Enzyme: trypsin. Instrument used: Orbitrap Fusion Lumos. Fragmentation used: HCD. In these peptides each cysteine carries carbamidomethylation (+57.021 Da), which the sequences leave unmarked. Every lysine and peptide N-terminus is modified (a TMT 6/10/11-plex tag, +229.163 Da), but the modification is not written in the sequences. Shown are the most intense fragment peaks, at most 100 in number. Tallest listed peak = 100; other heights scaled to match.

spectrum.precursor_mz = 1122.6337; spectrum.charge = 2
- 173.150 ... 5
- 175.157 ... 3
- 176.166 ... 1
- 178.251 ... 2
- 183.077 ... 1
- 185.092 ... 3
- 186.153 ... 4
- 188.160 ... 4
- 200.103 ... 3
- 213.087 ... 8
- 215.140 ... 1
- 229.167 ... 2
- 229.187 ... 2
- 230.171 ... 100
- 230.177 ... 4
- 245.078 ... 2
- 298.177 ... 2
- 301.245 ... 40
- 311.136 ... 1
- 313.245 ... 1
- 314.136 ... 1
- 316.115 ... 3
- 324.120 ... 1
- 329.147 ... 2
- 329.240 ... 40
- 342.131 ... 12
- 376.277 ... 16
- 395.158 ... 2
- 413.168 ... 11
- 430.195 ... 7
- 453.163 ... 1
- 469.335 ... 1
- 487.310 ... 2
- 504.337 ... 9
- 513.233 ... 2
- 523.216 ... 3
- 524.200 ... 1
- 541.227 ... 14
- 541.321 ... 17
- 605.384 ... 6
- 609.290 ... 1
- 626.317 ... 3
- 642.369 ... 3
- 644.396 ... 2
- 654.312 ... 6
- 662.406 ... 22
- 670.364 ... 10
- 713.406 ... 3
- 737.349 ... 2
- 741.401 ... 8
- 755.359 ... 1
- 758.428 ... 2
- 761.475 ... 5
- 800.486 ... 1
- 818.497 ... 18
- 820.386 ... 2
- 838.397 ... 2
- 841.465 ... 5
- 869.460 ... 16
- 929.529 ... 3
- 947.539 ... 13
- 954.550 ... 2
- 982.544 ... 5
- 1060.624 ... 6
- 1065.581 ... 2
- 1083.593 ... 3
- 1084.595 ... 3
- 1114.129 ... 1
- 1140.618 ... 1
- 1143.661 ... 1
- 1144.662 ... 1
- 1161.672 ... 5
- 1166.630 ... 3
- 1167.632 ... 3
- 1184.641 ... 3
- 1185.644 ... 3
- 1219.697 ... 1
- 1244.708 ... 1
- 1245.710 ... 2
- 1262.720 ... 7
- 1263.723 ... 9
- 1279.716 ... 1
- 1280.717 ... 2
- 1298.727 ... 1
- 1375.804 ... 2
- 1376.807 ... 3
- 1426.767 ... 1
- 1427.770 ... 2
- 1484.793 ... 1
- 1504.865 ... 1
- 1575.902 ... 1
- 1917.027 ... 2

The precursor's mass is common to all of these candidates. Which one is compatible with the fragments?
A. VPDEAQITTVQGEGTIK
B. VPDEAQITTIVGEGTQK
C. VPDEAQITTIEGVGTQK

Option C: VPDEAQITTIEGVGTQK.

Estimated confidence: almost certain, 99%
Matched peaks:
| m/z | ion |
|---|---|
| 376.277 | y1+ |
| 504.337 | y2+ |
| 605.384 | y3+ |
| 662.406 | y4+ |
| 761.475 | y5+ |
| 818.497 | y6+ |
| 947.539 | y7+ |
| 1060.624 | y8+ |
| 1161.672 | y9+ |
| 1262.720 | y10+ |
| 1375.804 | y11+ |
| 329.240 | b1+ |
| 541.321 | b3+ |
| 670.364 | b4+ |
| 741.401 | b5+ |
| 869.460 | b6+ |
| 982.544 | b7+ |
| 1083.593 | b8+ |
| 1184.641 | b9+ |
| 1426.767 | b11+ |
| 487.310 | y2-NH3+ |
| 644.396 | y4-H2O+ |
| 800.486 | y6-H2O+ |
| 929.529 | y7-H2O+ |
| 1143.661 | y9-H2O+ |
| 1244.708 | y10-H2O+ |
| 1065.581 | b8-H2O+ |
| 1166.630 | b9-H2O+ |
| 1279.716 | b10-H2O+ |
| 301.245 | a1+ |
| 642.369 | a4+ |
| 713.406 | a5+ |
| 841.465 | a6+ |
| 954.550 | a7+ |
| 1114.129 | precursor-NH3++ |
| 185.092 | PD-CO internal |
| 200.103 | AQ internal |
| 213.087 | PD internal |
| 215.140 | IT internal |
| 245.078 | DE internal |
| 311.136 | EAQ-H2O internal |
| 316.115 | DEA internal |
| 324.120 | PDE-H2O internal |
| 329.147 | EAQ internal |
| 342.131 | PDE internal |
| 413.168 | PDEA internal |
| 541.227 | PDEAQ internal |
| 654.312 | PDEAQI internal |
| 230.171 | cleaved tag |
| 1084.595 | b8+ iso1 |
| 1144.662 | y9-H2O+ iso1 |
| 1167.632 | b9-H2O+ iso1 |
| 1185.644 | b9+ iso1 |
| 1245.710 | y10-H2O+ iso1 |
| 1263.723 | y10+ iso1 |
| 1280.717 | b10-H2O+ iso1 |
| 1376.807 | y11+ iso1 |